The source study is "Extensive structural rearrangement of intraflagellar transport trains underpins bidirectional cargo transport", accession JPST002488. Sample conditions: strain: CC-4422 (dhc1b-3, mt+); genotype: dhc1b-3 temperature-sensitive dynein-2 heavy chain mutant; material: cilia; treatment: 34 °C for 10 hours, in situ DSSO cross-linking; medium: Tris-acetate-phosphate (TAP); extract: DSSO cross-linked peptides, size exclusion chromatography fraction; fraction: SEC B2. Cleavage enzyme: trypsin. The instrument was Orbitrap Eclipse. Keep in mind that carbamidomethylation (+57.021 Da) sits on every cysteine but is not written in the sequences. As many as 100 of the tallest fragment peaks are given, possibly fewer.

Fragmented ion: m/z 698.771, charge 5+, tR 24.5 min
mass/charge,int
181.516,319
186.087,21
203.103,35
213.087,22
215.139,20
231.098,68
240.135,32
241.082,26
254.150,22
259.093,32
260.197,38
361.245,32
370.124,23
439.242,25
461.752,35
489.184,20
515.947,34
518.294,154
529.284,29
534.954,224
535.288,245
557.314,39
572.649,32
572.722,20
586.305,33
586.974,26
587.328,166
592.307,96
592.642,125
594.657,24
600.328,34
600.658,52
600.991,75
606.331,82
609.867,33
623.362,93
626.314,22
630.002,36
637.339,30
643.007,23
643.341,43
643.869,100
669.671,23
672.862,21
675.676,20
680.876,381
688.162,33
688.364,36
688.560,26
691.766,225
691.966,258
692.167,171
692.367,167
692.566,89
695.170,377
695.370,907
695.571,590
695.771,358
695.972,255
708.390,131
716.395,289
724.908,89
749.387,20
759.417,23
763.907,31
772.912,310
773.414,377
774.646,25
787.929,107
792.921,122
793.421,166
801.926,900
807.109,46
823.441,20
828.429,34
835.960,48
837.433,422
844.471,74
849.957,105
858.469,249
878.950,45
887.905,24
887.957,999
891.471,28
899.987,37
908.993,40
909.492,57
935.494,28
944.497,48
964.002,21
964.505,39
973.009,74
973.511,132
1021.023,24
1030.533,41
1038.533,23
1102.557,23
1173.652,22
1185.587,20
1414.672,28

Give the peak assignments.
{"260.197": "y2 +LK", "361.245": "y3 +T", "1173.652": "y10", "587.328": "y10²⁺", "643.869": "y11²⁺ +L", "708.390": "y12²⁺ +E", "772.912": "y13²⁺ +E", "837.433": "y14²⁺ +E", "887.957": "y15²⁺ +T", "592.307": "y15³⁺", "944.497": "y16²⁺ +L", "630.002": "y16³⁺", "973.009": "y17²⁺ +G", "439.242": "b4", "461.752": "b8²⁺", "518.294": "b9²⁺ +L", "623.362": "b11²⁺ +PL", "680.876": "b12²⁺ +D", "716.395": "b13²⁺ +A", "773.414": "b14²⁺ +N", "515.947": "b14³⁺", "801.926": "b15²⁺ +G", "534.954": "b15³⁺", "858.469": "b16²⁺ +L", "572.649": "b16³⁺", "908.993": "b17²⁺ +T", "606.331": "b17³⁺", "973.511": "b18²⁺ +E", "1102.557": "b20²⁺ +EE", "763.907": "y13-H2O²⁺", "828.429": "y14-H2O²⁺", "878.950": "y15-H2O²⁺", "935.494": "y16-H2O²⁺", "964.002": "y17-H2O²⁺", "1021.023": "y18-H2O²⁺", "792.921": "b15-H2O²⁺", "793.421": "b15-NH3²⁺", "849.957": "b16-NH3²⁺", "899.987": "b17-H2O²⁺", "964.505": "b18-H2O²⁺", "695.170": "prec-H2O⁵⁺", "695.370": "prec-NH3⁵⁺", "186.087": "internal-NA", "203.103": "internal-TE-CO", "213.087": "internal-TE-H2O", "215.139": "internal-LT", "231.098": "internal-TE", "241.082": "internal-EE-H2O", "259.093": "internal-EE", "489.184": "internal-TEEE", "535.288": "b15³⁺ M+1", "592.642": "y15³⁺ M+1", "695.571": "prec-NH3⁵⁺ M+1", "695.771": "prec-NH3⁵⁺ M+2", "695.972": "prec-NH3⁵⁺ M+3", "909.492": "b17²⁺ M+1"}

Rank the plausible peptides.
  RPNAVNNRLPLDANGLTEEELPTRDITETLK (0.99)

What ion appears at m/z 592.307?
m/z 592.307: y15³⁺, the last 15 residues (TEEELPTRDITETLK), charge 3+.

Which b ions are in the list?
b4, b8, b9, b11, b12, b13, b14, b15, b16, b17, b18 and b20.

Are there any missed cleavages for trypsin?
n = 2; after R8 and R24.

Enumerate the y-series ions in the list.
y2, y3, y10, y11, y12, y13, y14, y15, y16 and y17.